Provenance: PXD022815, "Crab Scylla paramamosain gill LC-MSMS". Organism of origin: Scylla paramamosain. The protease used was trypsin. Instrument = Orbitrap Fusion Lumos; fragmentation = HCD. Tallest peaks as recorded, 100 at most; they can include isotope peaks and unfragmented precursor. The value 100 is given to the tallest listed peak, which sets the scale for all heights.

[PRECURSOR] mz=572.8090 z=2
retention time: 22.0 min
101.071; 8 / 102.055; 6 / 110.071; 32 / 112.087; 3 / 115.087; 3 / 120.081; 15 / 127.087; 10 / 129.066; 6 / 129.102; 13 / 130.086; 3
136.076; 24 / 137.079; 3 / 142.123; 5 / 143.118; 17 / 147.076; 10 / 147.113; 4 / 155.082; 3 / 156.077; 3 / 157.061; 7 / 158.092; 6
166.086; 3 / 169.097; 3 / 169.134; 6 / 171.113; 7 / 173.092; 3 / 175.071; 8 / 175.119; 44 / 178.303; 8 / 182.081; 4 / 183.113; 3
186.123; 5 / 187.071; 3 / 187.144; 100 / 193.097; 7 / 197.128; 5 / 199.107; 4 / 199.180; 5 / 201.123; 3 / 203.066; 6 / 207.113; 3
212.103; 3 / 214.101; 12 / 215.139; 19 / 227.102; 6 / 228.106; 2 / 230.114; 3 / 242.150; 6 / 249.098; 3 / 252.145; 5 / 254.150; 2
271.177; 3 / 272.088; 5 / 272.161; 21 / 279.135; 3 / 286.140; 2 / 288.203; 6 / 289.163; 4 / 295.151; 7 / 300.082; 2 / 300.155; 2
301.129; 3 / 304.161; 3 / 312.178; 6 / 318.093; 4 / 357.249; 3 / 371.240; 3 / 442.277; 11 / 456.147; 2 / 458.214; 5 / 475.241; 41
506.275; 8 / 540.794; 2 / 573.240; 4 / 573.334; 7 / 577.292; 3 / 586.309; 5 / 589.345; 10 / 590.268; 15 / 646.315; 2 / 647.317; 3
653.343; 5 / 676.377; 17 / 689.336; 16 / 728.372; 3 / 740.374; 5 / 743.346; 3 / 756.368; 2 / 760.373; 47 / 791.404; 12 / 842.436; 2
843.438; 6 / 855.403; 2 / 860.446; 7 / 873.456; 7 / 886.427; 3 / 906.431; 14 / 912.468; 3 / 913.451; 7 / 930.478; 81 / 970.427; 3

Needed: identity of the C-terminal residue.
Residue: arginine (R).

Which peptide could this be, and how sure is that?
TIGIAVDYHR [99%]

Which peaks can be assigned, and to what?
- a2, 187.144
- y8, 930.478
- y6, 760.373
- y1, 175.119
- y3, 475.241
- imm. H, 110.071
- imm. Y, 136.076
- b3, 272.161
- b2, 215.139
- internal IG-CO, 143.118
- y5, 689.336
- y4, 590.268
- y2-NH3, 295.151
- internal IG, 171.113
- y8-NH3, 913.451
- y7, 873.456
- y2, 312.178
- y1-NH3, 158.092
- internal GIA, 242.150
- b2-H2O, 197.128
- y3-NH3, 458.214
- internal YH, 301.129
- y6-NH3, 743.346
- y8-H2O, 912.468
- imm. R-NH3, 112.087
- imm. Y M+1, 137.079
- internal AVD, 286.140
- b3-H2O, 254.150

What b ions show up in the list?
b2 and b3.

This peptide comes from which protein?
Large ribosomal subunit protein eL13 (O3P69_002885, A0AAW0UMQ4), residues 131 to 140; number of other genes with the same peptide: 1.